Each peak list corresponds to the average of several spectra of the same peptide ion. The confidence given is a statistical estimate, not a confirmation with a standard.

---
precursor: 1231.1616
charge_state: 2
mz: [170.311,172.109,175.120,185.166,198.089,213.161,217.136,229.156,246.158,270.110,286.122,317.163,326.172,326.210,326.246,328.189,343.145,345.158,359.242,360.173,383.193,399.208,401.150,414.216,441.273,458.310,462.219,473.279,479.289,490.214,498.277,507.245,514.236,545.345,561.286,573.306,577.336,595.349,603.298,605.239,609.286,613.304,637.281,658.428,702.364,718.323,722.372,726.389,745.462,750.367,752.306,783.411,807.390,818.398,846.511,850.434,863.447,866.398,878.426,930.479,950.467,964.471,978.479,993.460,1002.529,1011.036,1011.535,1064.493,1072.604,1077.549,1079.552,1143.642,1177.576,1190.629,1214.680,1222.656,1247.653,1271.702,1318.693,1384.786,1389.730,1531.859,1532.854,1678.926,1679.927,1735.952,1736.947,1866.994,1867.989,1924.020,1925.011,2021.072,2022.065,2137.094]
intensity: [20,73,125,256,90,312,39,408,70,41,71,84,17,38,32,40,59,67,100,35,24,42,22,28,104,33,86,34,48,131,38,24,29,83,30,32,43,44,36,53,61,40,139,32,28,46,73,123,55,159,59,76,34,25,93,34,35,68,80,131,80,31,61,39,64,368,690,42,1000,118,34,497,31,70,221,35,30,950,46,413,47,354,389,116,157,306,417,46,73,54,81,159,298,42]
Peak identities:
y1 +R 175.120
y2 +A 246.158
y3 +L 359.242
y4 +V 458.310
y5 +S 545.345
y6 +L 658.428
y7 +S 745.462
y8 +T 846.511
y10 +PE 1072.604
y11 +A 1143.642
y12 +A 1214.680
y13 +G 1271.702
y14 +L 1384.786
y15 +F 1531.859
y16 +F 1678.926
y17 +G 1735.952
y18 +M 1866.994
y19 +G 1924.020
y20 +P 2021.072
y20²⁺ 1011.036
b2 +LV 213.161
b3 +L 326.246
b4 +D 441.273
b6 +PG 595.349
b7 +M 726.389
b8 +G 783.411
b9 +F 930.479
b10 +F 1077.549
b11 +L 1190.629
b12 +G 1247.653
b13 +A 1318.693
b14 +A 1389.730
y20-NH3²⁺ 1002.529
b6-H2O 577.336
a2 185.166
precursor-NH3²⁺ 1222.656
DPG internal 270.110
PGM internal 286.122
LDP internal 326.172
VLD internal 328.189
PGMG internal 343.145
LDPG internal 383.193
DPGM internal 401.150
PGMGF internal 490.214
PGMGFF internal 637.281
y20²⁺ M+1 1011.535
y15 M+1 1532.854
y16 M+1 1679.927
y17 M+1 1736.947
y18 M+1 1867.989
y19 M+1 1925.011
y20 M+1 2022.065
Possible identities:
  LVLDPGMGFFLGAAPETSLSVLAR: 99%
Modified residues: none
Cleavages seen: 21 of 23
Stretches of unproven order: L1-V2, P15-E16

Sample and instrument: The biological material was derived from Escherichia coli. Frag. method: HCD.